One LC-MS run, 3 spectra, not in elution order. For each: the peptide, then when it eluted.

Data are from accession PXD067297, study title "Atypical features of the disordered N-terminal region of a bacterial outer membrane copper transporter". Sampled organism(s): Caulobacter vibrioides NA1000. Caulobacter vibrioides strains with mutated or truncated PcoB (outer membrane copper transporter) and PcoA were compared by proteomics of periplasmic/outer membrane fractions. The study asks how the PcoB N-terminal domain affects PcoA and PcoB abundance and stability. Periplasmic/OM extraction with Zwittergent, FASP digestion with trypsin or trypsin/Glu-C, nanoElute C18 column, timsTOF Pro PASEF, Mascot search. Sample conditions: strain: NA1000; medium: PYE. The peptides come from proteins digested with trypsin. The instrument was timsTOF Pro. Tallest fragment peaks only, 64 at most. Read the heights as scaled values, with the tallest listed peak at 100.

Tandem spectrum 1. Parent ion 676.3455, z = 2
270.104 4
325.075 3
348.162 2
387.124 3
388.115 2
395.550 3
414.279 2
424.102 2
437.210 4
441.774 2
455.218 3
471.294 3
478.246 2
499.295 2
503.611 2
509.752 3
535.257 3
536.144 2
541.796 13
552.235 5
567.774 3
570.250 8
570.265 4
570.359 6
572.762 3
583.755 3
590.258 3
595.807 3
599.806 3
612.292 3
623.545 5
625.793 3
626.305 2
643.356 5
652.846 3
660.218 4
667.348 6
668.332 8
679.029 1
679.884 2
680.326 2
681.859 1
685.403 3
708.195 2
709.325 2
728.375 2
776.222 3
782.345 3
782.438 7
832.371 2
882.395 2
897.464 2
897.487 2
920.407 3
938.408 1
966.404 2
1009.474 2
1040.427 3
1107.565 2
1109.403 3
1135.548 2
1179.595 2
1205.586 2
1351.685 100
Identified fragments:
m/z 414.279: y4
m/z 471.294: y5 +G
m/z 570.359: y6 +V
m/z 782.438: y8 +PD
m/z 897.464: y9 +D
m/z 541.796: y11(2+) +GK
m/z 270.104: b3 +GPN[+0.9840]
m/z 455.218: b5 +GK
m/z 570.250: b6 +D
m/z 782.345: b8 +PD
m/z 938.408: b10 +VG
m/z 567.774: b12(2+) +PV
m/z 1205.586: b13 +A
m/z 1179.595: y12-H2O
m/z 437.210: b5-H2O
m/z 552.235: b6-H2O
m/z 920.407: b10-H2O
m/z 667.348: p-H2O(2+)
m/z 1351.685: p
Candidate peptides: {"GPN[+0.9840]GKDPDVGPVAK": 0.95}
RT: 14.9 min

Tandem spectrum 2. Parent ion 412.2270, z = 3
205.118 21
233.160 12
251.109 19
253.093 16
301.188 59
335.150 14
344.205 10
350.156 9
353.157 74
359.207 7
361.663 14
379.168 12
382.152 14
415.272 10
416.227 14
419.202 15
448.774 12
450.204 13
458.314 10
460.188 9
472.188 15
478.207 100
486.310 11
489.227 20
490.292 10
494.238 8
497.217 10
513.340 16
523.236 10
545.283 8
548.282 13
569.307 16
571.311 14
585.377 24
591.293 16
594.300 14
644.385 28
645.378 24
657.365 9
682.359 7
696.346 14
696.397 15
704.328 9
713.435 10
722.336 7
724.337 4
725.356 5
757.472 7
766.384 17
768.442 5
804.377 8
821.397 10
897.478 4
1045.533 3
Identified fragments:
m/z 301.188: y3 +GPK
m/z 513.340: y5 +VI
m/z 644.385: y6 +M
m/z 757.472: y7 +I
m/z 569.307: y11(2+)
m/z 478.207: b5
m/z 591.293: b6 +I
m/z 722.336: b7 +M
m/z 361.663: b7(2+)
m/z 821.397: b8 +V
m/z 460.188: b5-H2O
m/z 704.328: b7-H2O
m/z 497.217: internal DHIM
Candidate peptides: {"PGADHIMVIGPK": 0.99}
RT: 27.4 min

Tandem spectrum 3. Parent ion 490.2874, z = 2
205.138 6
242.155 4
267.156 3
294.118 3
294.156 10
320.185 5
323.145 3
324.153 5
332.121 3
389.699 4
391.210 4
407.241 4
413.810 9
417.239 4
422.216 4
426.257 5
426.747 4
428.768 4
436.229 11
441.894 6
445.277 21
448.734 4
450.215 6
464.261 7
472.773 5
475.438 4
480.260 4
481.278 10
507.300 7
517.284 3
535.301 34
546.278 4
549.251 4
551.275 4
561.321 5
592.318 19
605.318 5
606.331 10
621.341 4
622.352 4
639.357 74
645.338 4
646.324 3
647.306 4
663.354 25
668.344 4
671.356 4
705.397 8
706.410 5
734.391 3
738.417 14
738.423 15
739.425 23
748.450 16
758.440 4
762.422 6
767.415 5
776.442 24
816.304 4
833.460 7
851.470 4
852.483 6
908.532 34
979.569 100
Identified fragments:
m/z 445.277: y5
m/z 639.357: y6 +H[+57.0215]
m/z 320.185: y6(2+)
m/z 738.423: y7 +V
m/z 426.257: y8(2+) +I
m/z 908.532: y9 +G
m/z 535.301: b5
m/z 606.331: b6 +A
m/z 663.354: b7 +G
m/z 776.442: b8 +I
m/z 833.460: b9 +G
m/z 417.239: b9(2+)
m/z 517.284: b5-H2O
m/z 645.338: b7-H2O
m/z 758.440: b8-H2O
m/z 507.300: a5
m/z 748.450: a8
m/z 481.278: p-H2O(2+)
m/z 979.569: p
m/z 294.156: internal VH[+57.0215]
m/z 323.145: internal H[+57.0215]AG
m/z 407.241: internal IVH[+57.0215]
m/z 422.216: internal VH[+57.0215]AG
m/z 436.229: internal H[+57.0215]AGI
m/z 464.261: internal GIVH[+57.0215]
Candidate peptides: {"AGIVH[+57.0215]AGIGK": 0.90}
RT: 16.4 min